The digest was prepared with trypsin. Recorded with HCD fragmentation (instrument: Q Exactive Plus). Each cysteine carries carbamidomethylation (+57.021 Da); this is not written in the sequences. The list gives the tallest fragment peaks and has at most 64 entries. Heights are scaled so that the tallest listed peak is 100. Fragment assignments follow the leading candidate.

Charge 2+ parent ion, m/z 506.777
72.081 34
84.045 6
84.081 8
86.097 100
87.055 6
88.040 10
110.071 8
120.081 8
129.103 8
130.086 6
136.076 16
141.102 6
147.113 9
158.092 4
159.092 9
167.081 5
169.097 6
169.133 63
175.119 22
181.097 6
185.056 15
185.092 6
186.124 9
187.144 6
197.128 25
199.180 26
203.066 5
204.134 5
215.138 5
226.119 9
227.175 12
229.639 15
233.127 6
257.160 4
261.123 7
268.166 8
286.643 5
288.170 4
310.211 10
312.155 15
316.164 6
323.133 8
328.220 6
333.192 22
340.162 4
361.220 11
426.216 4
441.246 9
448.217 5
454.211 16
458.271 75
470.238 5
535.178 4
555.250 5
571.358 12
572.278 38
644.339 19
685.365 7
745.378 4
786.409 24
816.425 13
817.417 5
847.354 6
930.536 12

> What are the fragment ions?
147.113 -> y1+, 333.192 -> y2+, 448.217 -> y3+, 644.339 -> y5+, 816.425 -> y7+, 197.128 -> b2+, 268.166 -> b3+, 129.103 -> y1-H2O+, 130.086 -> y1-NH3+, 316.164 -> y2-NH3+, 169.133 -> a2+, 312.155 -> PVD internal, 72.081 -> imm(V), 84.081 -> imm(K-NH3), 88.040 -> imm(D), 159.092 -> imm(W)

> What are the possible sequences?
PVATPVDWK (0.99)

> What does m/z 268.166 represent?
The ion at m/z 268.166 is b3+, corresponding to the first 3 residues (PVA), charge 1+.

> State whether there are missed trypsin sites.
Zero.